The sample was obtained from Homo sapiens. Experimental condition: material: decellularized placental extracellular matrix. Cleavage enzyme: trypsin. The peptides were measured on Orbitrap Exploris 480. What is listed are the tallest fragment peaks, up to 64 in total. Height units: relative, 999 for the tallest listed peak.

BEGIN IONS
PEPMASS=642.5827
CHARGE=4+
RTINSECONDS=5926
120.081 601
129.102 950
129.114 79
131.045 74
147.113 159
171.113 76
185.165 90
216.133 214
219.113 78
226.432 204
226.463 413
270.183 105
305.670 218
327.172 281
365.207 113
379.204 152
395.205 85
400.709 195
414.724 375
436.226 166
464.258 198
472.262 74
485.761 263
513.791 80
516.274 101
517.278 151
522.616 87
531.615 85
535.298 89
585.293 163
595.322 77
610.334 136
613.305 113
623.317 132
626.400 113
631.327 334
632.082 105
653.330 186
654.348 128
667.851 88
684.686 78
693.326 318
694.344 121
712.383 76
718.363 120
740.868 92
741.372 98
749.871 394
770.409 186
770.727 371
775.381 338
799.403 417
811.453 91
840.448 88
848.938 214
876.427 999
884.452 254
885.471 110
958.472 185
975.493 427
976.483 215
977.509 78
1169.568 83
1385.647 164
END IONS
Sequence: none found
Precursor neutral mass: 2566.302 Da